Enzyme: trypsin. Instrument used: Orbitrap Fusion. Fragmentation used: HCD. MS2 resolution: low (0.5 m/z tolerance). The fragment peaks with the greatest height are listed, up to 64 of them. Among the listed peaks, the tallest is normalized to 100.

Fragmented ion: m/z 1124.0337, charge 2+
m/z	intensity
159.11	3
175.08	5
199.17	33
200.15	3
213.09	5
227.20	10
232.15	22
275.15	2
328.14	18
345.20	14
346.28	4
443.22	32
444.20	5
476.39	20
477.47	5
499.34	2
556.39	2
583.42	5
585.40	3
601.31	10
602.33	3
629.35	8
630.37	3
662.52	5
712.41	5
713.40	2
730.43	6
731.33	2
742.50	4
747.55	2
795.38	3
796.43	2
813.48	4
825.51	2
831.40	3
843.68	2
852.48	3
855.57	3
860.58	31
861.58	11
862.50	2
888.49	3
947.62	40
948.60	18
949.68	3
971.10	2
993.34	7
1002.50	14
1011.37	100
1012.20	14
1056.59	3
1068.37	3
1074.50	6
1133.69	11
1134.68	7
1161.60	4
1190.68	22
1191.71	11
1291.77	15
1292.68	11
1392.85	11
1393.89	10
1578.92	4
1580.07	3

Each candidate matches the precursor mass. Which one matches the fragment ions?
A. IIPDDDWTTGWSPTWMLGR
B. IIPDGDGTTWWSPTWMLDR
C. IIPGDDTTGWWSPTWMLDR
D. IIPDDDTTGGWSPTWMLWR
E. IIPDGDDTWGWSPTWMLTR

Pick A, IIPDDDWTTGWSPTWMLGR. In terms of matched b and y ions, the counts are 15 for A, 6 for B, 7 for C, 4 for D and 3 for E.

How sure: very high
Explained peaks: y2 at 232.15, y3 at 345.20, y4 at 476.39, y5 at 662.52, y7 at 860.58, y8 at 947.62, y9 at 1133.69, y10 at 1190.68, y11 at 1291.77, y12 at 1392.85, y13 at 1578.92, y17^2 at 1011.37, b2 at 227.20, b7 at 855.57, y7-17 at 843.68, a2 at 199.17, imm(W) at 159.11, y4 M+1 at 477.47, y7 M+1 at 861.58, y8 M+1 at 948.60, y9 M+1 at 1134.68, y10 M+1 at 1191.71, y11 M+1 at 1292.68, y12 M+1 at 1393.89, y13 M+1 at 1580.07